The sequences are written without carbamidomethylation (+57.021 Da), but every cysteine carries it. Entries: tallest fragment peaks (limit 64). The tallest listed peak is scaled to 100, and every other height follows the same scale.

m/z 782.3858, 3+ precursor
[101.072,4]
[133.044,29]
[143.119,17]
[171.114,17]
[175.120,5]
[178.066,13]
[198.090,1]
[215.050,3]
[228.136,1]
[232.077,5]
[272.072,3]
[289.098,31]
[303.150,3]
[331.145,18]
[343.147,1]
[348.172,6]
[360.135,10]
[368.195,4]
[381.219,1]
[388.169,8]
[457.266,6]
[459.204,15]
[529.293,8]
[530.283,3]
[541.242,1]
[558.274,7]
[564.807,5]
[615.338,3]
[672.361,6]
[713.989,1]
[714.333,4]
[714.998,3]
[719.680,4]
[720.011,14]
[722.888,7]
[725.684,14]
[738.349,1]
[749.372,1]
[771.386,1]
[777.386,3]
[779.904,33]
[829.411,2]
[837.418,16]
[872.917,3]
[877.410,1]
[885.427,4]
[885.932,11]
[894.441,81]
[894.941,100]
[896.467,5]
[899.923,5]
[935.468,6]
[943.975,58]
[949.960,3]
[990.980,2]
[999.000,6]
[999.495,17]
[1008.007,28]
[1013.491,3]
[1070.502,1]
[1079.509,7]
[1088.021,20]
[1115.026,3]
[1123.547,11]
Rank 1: VACQVNDNTNTAGSPGEVLSRR
Conf.: 0.99
PTMs: only the fixed ones | Calculated mass: 2344.1190 Da | Error: +7.1 ppm | Share of listed intensity explained: 86% | Neutral mass: 2344.136 Da | Order not shown by the fragments: T11-A12, G13-S14, P15-R21
Peak labels: 175.120: y1, 457.266: y8 2+, 529.293: y10 2+, 615.338: y12 2+, 672.361: y13 2+, 722.888: y14 2+, 779.904: y15 2+, 837.418: y16 2+, 894.441: y17 2+, 943.975: y18 2+, 1008.007: y19 2+, 1088.021: y20 2+, 725.684: y20 3+, 1123.547: y21 2+, 171.114: b2, 331.145: b3, 459.204: b4, 558.274: b5, 771.386: y15-NH3 2+, 885.932: y17-NH3 2+, 935.468: y18-NH3 2+, 999.000: y19-H2O 2+, 999.495: y19-NH3 2+, 1079.509: y20-NH3 2+, 1115.026: y21-NH3 2+, 541.242: b5-NH3, 143.119: a2, 303.150: a3, 228.136: internal QV, 232.077: internal AC, 289.098: internal CQ, 360.135: internal ACQ, 388.169: internal CQV, 101.072: Q immonium, 133.044: C(cam) immonium, 894.941: y17 2+ isotope

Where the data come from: Species sampled: Homo sapiens. Conditions of this sample: extract: whole proteome; method: triplex SILAC (light/medium/heavy), basic reversed-phase fractionation, Q Exactive; silac mix: light DMSO, medium lenalidomide 1 uM, heavy lenalidomide 10 uM; fraction: 22. Protein cleavage by trypsin. Acquired with HCD fragmentation.